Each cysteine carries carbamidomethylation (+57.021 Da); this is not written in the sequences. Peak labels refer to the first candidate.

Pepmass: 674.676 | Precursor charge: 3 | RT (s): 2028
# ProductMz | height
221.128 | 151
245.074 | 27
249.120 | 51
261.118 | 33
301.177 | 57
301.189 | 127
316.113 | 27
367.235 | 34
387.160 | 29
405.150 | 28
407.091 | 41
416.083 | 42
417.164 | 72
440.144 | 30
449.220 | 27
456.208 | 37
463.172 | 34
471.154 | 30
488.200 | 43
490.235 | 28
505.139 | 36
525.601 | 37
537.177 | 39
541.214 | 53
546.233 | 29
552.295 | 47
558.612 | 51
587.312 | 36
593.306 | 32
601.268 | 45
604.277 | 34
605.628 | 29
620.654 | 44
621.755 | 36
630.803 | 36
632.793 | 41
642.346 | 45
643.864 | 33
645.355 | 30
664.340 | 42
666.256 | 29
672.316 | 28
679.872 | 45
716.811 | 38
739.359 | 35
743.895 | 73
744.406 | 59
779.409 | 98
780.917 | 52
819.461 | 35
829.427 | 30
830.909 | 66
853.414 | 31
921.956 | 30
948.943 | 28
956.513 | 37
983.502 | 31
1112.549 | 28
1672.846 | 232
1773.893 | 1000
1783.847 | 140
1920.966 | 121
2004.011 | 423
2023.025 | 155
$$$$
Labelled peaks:
y16	1773.893
y15	1672.846
a2	221.128
y3	301.189
y17	1920.966
y14 2+	779.409
y13 2+	743.895
int(TDAE)	417.164
b2	249.120
y10 2+	587.312
b12-NH3 2+	672.316
int(DAE)	316.113
Putative IDs:
* TFTDAEALAFHRYPTPGK [90%]
Modifications: none
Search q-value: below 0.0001
Protein: NADP-dependent malic enzyme (CCNA_03663, A0A0H3CFK2)
Organism: Caulobacter vibrioides

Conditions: The sample comes from Caulobacter vibrioides NA1000. Proteins were cut into peptides with trypsin. MS/MS acquired on timsTOF Pro.